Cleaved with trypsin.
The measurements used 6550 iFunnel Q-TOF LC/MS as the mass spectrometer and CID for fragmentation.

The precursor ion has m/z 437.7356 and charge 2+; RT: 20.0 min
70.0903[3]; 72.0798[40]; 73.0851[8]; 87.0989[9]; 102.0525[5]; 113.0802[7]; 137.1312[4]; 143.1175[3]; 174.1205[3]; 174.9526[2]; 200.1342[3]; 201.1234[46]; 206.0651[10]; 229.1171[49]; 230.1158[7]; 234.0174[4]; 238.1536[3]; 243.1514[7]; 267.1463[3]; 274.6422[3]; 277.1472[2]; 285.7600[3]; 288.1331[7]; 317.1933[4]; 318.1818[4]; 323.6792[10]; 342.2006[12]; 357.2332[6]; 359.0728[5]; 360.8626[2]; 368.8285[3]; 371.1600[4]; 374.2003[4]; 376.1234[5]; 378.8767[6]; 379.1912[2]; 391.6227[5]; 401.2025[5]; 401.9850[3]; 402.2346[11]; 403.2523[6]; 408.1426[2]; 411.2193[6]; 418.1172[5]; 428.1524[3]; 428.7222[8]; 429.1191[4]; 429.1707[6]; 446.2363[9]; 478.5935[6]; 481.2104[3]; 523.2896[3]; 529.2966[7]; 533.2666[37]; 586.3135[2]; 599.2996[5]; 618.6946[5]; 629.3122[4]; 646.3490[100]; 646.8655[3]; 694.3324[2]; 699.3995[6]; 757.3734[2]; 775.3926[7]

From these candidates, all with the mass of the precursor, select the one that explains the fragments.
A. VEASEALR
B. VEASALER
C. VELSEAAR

C; VELSEAAR.

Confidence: 99%
Peak labels:
72.0798 imm V
201.1234 a2
229.1171 b2
317.1933 y3
323.6792 y6²⁺
342.2006 b3
379.1912 y7-H2O²⁺
401.2025 internal-LSEA
411.2193 b4-H2O
428.7222 prec-H2O²⁺
446.2363 y4
533.2666 y5
629.3122 b6
646.3490 y6
757.3734 y7-H2O
775.3926 y7